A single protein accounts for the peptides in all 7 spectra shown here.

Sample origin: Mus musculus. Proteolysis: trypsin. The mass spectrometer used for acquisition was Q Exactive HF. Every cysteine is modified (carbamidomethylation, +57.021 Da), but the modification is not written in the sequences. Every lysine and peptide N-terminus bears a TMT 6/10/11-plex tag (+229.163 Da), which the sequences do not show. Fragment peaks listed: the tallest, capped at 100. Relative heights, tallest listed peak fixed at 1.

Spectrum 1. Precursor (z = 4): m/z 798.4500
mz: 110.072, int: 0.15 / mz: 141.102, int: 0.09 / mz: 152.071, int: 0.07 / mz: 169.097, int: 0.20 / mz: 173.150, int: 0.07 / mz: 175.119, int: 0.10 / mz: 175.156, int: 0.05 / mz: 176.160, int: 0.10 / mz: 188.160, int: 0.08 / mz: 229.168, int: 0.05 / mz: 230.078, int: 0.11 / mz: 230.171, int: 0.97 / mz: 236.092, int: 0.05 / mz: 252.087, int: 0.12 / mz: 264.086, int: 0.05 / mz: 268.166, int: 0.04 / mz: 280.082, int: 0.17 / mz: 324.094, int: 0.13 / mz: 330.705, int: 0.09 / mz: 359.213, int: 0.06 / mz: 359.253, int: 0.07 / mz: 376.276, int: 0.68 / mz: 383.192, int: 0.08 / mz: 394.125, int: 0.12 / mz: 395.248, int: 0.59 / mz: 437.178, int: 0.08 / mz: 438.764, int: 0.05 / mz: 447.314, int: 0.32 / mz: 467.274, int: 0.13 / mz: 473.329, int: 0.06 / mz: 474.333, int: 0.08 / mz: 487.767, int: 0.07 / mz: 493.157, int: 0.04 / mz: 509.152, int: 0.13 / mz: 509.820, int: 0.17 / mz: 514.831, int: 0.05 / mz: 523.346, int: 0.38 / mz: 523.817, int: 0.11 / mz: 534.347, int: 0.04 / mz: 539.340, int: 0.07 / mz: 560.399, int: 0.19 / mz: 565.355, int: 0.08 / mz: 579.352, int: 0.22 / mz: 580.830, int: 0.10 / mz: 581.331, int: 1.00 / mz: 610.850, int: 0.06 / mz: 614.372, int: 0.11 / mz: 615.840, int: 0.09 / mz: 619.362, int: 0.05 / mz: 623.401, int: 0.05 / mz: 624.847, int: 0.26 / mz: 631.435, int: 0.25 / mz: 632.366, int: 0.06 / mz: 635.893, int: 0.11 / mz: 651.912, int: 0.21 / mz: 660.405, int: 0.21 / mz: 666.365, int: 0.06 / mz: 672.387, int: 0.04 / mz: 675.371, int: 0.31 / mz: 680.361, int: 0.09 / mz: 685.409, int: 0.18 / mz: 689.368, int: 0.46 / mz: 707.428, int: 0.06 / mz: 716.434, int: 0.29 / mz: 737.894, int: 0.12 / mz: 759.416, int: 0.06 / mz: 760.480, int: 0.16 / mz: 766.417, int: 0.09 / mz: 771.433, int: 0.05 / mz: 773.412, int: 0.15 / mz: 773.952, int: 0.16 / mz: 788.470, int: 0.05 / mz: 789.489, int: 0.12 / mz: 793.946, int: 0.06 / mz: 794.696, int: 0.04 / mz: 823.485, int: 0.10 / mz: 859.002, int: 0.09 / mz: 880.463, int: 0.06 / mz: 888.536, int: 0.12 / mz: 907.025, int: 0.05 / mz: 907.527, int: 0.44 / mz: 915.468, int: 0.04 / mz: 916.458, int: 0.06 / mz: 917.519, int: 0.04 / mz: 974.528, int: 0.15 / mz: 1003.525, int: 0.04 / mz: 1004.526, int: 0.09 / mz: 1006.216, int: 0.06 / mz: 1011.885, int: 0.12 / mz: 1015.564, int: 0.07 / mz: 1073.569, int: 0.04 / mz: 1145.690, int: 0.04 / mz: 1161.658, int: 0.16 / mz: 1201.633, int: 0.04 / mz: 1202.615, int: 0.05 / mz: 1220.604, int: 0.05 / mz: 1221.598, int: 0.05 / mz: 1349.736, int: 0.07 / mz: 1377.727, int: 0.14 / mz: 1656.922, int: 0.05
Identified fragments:
b7^2+	581.331
intact tag	230.171
y1	376.276
b3^2+	395.248
b9^2+	689.368
y13^2+	907.527
y2	447.314
y9^2+	716.434
b8^2+	624.847
y4	631.435
y8^2+	651.912
PA internal	169.097
y3	560.399
y5	760.480
b7	1161.658
y10^2+	773.952
b11^2+	773.412
b9	1377.727
b5^2+	467.274
y6	888.536
b10^2+	737.894
b3	789.489
b6^2+	523.817
y11^2+	823.485
b9-18^2+	680.361
b8-18^2+	615.840
y12^2+	859.002
PA-28 internal	141.102
PAVD internal	383.192
y15^2+	1015.564
a9	1349.736
y1-17	359.253
b13^2+	880.463
y9-18^2+	707.428
p-18^4+	793.946
y7^2+	623.401
b4^2+	438.764
EGKQ internal	672.387
PAV internal	268.166
Proposed sequence: SKDSGLDSEPAVDEGKQEALAK (very high)

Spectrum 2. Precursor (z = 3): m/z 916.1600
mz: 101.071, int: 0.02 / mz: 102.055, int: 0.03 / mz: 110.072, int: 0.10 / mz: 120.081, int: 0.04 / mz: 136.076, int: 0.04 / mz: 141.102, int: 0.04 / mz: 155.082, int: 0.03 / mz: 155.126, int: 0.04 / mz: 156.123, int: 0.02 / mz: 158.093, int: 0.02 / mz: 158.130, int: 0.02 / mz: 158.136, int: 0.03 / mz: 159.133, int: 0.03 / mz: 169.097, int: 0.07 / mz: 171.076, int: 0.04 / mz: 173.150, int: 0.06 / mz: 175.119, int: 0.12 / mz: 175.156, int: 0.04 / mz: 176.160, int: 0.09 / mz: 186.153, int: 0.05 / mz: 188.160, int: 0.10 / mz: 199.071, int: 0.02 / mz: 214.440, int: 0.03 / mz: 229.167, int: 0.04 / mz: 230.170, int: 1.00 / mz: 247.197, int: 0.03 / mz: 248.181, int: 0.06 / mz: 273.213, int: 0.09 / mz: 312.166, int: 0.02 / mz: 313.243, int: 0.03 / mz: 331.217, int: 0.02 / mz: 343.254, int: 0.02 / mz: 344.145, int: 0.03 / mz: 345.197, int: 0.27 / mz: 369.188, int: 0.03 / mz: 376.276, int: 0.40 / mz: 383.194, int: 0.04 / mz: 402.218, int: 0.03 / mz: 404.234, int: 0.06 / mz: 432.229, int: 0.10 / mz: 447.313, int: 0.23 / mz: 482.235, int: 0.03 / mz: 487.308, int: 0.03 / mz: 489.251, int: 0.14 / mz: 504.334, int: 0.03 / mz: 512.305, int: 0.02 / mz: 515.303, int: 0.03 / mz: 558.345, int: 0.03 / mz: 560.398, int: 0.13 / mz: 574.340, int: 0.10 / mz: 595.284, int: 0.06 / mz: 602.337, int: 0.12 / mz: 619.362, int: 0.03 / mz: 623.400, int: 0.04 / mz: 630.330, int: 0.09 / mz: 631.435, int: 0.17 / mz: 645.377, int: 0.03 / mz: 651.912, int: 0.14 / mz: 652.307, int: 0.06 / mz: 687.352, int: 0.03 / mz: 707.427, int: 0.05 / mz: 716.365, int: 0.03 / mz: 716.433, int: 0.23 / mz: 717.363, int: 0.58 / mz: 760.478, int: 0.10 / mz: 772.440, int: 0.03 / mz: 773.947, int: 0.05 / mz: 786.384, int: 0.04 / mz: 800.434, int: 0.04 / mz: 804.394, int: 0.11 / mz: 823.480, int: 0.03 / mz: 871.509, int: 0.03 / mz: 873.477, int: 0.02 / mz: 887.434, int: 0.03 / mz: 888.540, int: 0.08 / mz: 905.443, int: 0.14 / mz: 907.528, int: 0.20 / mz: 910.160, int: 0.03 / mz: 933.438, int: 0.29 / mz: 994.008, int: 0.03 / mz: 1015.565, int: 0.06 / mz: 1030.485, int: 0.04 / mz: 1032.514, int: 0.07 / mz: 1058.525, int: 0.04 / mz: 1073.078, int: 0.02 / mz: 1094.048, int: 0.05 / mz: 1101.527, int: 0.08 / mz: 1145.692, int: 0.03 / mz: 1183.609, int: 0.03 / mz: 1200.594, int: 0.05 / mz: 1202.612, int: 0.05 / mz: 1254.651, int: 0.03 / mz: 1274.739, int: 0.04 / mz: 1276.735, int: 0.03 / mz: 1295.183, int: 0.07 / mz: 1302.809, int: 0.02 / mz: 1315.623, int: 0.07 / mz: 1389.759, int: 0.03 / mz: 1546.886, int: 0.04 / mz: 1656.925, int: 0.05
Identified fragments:
intact tag	230.170
b5	717.363
y1	376.276
b7	933.438
b1	345.197
y9^2+	716.433
y2	447.313
y13^2+	907.528
y4	631.435
y8^2+	651.912
a7	905.443
b3	489.251
y3	560.398
b4	602.337
b6	804.394
a4	574.340
b2	432.229
y5	760.478
y6	888.540
b9	1101.527
b11	1315.623
PA internal	169.097
a2	404.234
y15^2+	1015.565
b17^2+	1094.048
y9-18^2+	707.427
y10^2+	773.947
b10	1200.594
b16^2+	1058.525
PA-28 internal	141.102
PAVD internal	383.194
b8	1030.485
y7^2+	623.400
b6-18	786.384
y10	1546.886
VDE internal	344.145
y11^2+	823.480
y6-17	871.509
p-18^3+	910.160
b15^2+	994.008
imm(E)	102.055
y8	1302.809
imm(Q)	101.071
y16^2+	1073.078
Proposed sequence: DSGLDSEPAVDEGKQEALAK (high)

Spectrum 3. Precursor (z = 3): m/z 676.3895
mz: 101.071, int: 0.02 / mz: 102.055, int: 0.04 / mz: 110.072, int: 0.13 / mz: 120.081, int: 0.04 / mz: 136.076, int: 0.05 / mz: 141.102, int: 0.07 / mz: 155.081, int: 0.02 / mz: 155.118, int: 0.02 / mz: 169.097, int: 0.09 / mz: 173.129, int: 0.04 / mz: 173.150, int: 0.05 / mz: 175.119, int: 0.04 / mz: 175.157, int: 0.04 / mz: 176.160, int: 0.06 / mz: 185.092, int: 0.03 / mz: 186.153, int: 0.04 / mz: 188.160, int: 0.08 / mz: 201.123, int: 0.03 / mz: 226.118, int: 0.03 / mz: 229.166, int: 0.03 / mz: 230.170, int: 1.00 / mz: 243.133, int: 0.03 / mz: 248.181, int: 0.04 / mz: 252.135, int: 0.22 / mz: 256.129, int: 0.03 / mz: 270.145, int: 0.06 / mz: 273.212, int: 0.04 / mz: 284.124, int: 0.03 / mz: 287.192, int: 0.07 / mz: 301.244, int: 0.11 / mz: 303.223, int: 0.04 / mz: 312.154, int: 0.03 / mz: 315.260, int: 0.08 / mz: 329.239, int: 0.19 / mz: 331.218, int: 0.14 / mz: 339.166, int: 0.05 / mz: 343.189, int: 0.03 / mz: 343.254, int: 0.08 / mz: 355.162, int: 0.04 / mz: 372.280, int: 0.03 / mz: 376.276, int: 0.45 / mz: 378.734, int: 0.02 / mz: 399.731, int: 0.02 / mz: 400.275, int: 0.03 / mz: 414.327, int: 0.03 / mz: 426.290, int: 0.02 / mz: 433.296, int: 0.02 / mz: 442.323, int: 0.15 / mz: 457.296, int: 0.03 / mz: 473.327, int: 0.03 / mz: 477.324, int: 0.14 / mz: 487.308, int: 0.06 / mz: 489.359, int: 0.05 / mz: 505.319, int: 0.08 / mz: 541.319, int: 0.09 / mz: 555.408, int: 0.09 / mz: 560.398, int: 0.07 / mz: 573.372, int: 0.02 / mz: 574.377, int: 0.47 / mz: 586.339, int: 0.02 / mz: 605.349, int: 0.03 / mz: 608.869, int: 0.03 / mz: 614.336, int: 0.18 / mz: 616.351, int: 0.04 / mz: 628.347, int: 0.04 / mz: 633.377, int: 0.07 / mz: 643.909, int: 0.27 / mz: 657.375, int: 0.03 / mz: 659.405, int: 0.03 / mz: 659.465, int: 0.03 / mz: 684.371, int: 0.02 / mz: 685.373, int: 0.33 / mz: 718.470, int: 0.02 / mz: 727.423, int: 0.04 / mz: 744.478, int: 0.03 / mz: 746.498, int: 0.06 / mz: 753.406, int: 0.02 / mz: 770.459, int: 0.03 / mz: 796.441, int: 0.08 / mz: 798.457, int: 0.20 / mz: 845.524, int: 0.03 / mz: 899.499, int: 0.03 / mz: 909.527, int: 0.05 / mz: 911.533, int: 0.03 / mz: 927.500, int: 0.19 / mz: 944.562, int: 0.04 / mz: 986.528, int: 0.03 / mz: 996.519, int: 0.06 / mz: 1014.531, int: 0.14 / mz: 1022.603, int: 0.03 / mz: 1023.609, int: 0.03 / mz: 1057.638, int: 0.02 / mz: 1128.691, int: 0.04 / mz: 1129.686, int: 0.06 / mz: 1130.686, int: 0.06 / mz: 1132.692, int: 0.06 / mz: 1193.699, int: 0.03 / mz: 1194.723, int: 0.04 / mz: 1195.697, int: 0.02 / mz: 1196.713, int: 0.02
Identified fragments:
intact tag	230.170
y3	574.377
y1	376.276
b5	685.373
PAT-18 internal	252.135
b6	798.457
b7	927.500
b4	614.336
b8	1014.531
b1	331.218
y2	477.324
PAT internal	270.145
b8-18	996.519
a1	303.223
PGEA internal	355.162
imm(E)	102.055
a2	400.275
a6	770.459
SPA internal	256.129
a5	657.375
a3	457.296
PGE internal	284.124
y5	744.478
a7	899.499
y6	845.524
a4	586.339
Proposed sequence: TPGEALESPATVAPTK (very high)

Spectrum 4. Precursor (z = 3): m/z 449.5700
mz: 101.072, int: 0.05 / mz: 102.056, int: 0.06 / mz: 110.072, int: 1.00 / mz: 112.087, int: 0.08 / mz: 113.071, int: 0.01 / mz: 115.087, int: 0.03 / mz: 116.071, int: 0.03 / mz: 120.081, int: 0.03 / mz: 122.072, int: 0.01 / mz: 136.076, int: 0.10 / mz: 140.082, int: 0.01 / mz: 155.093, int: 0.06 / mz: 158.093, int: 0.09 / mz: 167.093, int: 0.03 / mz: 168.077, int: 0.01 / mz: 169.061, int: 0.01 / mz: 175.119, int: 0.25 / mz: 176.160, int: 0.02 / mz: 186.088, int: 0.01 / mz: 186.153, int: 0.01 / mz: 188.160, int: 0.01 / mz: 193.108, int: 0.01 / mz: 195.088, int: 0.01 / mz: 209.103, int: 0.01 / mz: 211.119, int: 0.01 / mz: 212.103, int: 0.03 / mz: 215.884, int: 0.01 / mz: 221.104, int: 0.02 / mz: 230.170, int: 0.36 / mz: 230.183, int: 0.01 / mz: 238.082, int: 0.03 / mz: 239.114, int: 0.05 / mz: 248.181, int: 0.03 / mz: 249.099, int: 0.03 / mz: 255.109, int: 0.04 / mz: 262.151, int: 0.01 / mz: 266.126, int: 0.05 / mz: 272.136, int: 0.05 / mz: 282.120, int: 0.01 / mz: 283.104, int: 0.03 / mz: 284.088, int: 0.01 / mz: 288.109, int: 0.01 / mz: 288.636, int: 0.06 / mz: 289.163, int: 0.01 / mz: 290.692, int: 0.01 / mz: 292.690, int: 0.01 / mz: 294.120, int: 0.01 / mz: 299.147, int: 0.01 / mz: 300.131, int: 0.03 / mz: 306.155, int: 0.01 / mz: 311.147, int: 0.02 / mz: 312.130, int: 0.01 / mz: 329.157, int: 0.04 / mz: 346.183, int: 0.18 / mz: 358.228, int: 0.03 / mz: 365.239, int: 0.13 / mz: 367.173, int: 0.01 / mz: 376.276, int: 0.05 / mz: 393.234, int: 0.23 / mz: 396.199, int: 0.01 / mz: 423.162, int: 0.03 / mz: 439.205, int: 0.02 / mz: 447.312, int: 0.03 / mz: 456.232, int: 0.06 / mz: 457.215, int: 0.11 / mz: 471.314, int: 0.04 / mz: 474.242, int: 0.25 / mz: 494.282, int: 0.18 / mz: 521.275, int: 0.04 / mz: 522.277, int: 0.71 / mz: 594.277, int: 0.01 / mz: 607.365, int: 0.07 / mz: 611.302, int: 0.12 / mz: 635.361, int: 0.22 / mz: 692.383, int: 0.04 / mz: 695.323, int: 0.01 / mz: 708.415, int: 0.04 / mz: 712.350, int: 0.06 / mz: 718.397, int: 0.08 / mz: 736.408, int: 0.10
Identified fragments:
imm(H)	110.072
b2	522.277
intact tag	230.170
y4	474.242
y1	175.119
b1	393.234
b3	635.361
y3	346.183
a2	494.282
a1	365.239
y5	611.302
y4-17	457.215
b4	736.408
imm(Y)	136.076
y1-17	158.093
b4-18	718.397
imm(R-17)	112.087
a3	607.365
y4-18	456.232
y6	712.350
imm(E)	102.056
imm(Q)	101.072
TH internal	239.114
HQ internal	266.126
y2-17	272.136
a4	708.415
y3-17	329.157
QGN internal	300.131
TH-18 internal	221.104
y5^2+	306.155
y5-17	594.277
TH-28 internal	211.119
y6-17	695.323
THQ internal	367.173
y2	289.163
QG internal	186.088
Proposed sequence: YEITHQGNR (high)

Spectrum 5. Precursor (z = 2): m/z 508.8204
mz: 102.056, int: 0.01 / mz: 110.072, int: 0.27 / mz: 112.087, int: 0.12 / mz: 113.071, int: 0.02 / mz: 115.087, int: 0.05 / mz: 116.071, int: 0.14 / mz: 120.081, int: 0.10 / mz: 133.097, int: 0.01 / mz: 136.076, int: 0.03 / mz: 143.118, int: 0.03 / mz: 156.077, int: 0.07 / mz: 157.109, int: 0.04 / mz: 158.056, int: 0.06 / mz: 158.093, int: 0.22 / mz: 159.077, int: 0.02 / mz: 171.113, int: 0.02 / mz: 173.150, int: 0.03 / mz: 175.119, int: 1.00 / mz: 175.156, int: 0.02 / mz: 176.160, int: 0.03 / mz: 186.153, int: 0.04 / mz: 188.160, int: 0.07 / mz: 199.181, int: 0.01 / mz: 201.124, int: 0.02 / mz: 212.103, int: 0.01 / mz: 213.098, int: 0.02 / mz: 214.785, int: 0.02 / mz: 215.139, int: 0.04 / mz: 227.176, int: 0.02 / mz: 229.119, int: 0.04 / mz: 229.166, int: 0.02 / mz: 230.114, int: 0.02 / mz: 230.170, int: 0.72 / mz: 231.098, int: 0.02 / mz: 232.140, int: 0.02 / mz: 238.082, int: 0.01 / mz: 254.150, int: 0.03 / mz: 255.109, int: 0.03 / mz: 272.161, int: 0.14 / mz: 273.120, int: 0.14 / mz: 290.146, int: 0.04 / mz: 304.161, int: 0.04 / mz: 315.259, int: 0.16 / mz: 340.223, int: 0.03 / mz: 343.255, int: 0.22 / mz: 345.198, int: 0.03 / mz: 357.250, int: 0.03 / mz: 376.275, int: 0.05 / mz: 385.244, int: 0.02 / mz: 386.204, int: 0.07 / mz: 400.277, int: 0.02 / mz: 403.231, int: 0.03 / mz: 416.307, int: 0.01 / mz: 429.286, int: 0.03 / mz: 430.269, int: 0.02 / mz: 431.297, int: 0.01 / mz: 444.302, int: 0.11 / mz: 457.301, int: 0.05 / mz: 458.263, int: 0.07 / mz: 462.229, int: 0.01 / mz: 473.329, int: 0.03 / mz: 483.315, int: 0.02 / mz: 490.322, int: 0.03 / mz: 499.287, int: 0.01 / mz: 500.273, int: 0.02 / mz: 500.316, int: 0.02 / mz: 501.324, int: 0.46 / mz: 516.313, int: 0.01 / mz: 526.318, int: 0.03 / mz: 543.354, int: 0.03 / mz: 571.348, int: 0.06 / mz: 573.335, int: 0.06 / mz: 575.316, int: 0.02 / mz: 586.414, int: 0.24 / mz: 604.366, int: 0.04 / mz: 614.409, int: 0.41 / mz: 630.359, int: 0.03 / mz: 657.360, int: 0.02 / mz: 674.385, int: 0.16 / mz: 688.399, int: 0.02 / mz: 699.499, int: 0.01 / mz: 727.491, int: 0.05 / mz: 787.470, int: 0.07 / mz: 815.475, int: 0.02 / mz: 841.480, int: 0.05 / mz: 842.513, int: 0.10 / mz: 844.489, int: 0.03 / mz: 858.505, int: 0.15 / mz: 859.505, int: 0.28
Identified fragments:
y1	175.119
intact tag	230.170
b3	501.324
b4	614.409
a4	586.414
b1	343.255
y1-17	158.093
a1	315.259
y6	674.385
y2-17	273.120
TGL internal	272.161
imm(R-17)	112.087
b2	444.302
b6	842.513
y3-17	386.204
y5	573.335
b5	727.491
y2	290.146
LD internal	229.119
y1-18	157.109
y3	403.231
TGL-18 internal	254.150
a3	473.329
GL-28 internal	143.118
b3-18	483.315
GL internal	171.113
y6-17	657.360
TGLL internal	385.244
TG internal	159.077
LL internal	227.176
LD-28 internal	201.124
a5	699.499
a2	416.307
y4-17	499.287
y4	516.313
LL-28 internal	199.181
Proposed sequence: LTGLLDR (very high)

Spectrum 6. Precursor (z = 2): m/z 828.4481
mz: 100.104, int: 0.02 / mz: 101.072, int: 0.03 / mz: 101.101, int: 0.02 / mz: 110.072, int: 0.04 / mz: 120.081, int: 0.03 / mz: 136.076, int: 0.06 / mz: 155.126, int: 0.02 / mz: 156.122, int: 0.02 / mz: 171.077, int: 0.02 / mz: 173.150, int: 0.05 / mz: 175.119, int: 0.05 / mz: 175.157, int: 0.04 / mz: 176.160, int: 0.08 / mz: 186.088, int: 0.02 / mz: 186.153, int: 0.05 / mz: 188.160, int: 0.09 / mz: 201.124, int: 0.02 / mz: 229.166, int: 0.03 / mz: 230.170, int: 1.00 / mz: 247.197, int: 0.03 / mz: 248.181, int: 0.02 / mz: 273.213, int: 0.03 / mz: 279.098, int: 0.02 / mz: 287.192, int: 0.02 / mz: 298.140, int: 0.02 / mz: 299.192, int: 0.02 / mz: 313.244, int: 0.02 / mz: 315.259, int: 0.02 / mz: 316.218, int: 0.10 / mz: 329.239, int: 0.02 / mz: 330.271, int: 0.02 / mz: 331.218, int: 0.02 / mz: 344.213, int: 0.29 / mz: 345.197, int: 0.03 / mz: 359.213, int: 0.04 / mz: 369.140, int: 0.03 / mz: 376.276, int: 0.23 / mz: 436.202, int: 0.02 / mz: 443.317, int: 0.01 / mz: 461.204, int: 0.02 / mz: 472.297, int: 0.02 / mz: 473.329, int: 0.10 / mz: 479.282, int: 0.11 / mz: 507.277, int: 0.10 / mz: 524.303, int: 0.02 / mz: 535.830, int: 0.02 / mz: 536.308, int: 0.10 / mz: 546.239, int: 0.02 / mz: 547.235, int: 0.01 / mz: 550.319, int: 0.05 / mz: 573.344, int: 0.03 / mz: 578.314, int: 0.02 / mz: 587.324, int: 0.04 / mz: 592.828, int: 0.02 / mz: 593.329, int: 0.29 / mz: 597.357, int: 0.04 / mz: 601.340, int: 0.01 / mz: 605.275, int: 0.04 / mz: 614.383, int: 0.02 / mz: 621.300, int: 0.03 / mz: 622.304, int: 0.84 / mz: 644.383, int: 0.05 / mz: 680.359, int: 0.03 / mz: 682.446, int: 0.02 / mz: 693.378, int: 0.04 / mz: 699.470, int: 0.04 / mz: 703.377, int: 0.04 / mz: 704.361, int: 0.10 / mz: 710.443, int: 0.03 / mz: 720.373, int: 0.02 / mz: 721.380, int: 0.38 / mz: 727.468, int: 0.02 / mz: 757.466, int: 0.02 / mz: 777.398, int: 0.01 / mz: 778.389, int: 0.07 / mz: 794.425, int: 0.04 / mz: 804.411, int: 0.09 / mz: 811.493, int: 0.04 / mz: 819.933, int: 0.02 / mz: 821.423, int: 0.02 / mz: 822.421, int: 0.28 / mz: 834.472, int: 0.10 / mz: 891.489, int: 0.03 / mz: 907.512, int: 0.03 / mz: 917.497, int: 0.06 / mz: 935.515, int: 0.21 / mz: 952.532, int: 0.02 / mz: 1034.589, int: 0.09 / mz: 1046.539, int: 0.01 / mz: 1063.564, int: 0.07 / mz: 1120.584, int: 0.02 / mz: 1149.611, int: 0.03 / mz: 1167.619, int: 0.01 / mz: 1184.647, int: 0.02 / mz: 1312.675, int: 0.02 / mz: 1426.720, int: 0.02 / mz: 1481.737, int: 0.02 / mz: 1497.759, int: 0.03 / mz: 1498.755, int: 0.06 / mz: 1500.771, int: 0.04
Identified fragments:
intact tag	230.170
b3	622.304
b4	721.380
y3	593.329
b1	344.213
b5	822.421
y1	376.276
a2	479.282
y5	834.472
y4-17	704.361
a1	316.218
b2	507.277
y2	536.308
b5-18	804.411
y7	1034.589
b7	1063.564
b6-18	917.497
imm(Y)	136.076
a5	794.425
a4	693.378
b3-17	605.275
y4-18	703.377
y8	1149.611
imm(Q)	101.072
y9	1312.675
p-17^2+	819.933
QG internal	186.088
VT internal	201.124
b8	1120.584
YD internal	279.098
b7-17	1046.539
Proposed sequence: NYDVTIQGCK (very high)

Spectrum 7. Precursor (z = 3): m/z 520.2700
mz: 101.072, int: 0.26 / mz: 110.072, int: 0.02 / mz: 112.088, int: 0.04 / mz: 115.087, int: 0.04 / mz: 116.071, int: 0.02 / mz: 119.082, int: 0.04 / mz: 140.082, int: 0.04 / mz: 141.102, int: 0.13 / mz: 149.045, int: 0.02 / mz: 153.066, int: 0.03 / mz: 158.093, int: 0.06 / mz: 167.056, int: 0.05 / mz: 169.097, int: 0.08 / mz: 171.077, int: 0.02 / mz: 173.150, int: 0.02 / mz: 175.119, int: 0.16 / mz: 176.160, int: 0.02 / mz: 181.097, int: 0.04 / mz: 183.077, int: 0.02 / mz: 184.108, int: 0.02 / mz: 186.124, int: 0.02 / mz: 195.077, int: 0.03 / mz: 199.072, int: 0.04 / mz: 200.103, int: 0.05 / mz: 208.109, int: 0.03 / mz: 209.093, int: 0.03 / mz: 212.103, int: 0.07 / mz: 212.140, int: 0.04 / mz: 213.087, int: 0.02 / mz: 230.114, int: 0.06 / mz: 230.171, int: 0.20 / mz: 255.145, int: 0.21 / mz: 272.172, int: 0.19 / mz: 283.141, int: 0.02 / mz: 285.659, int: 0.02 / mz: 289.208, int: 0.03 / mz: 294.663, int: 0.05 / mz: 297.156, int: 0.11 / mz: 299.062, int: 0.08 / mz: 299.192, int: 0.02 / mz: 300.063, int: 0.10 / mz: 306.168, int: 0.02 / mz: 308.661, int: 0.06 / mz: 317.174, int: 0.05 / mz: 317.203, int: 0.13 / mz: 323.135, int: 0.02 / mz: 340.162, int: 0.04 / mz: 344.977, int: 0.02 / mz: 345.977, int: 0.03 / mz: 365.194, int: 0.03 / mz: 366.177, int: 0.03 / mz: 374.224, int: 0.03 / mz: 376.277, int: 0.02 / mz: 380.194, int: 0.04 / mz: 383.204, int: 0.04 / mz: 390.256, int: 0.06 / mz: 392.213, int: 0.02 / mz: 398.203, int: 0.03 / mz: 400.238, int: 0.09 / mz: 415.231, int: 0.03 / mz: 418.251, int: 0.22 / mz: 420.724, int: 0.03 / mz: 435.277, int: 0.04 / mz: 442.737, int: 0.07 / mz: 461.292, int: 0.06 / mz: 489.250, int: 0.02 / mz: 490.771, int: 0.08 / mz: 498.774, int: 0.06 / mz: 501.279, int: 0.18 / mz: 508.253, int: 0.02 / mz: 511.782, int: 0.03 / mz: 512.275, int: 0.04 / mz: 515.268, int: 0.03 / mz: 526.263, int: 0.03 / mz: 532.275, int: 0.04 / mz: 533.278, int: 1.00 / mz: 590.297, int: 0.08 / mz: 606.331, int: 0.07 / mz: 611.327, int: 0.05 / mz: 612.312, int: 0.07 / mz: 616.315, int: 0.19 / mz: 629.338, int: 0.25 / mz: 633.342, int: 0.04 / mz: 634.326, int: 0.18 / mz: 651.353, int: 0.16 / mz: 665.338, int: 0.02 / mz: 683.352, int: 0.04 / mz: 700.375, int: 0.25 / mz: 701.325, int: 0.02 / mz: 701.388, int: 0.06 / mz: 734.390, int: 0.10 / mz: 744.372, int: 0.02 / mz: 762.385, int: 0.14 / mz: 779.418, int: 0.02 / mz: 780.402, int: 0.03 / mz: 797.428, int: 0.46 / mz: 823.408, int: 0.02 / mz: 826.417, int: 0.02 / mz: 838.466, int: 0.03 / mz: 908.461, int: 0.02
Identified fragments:
b3	533.278
y7	797.428
imm(Q)	101.072
y5	629.338
y6	700.375
b2	418.251
y2-17	255.145
intact tag	230.171
b4-18	616.315
y2	272.172
y4	501.279
b4	634.326
y1	175.119
b5	762.385
PA-28 internal	141.102
b1	317.203
QPA internal	297.156
a5	734.390
PA internal	169.097
y5-17	612.312
TQ-18 internal	212.103
a4	606.331
TQ internal	230.114
a2	390.256
y1-17	158.093
AQ internal	200.103
y5-18	611.327
y6-17	683.352
imm(R-17)	112.088
y3-17	383.204
TQPA internal	398.203
a1	289.208
b3-18	515.268
PAQTQ internal	526.263
y7-17	780.402
y7-18	779.418
y5-18^2+	306.168
b5-18	744.372
y8-17	908.461
Proposed sequence: STDTQPAQTQPR (high)

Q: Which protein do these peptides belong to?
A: Alpha-protein kinase 3 (Alpk3, Q924C5).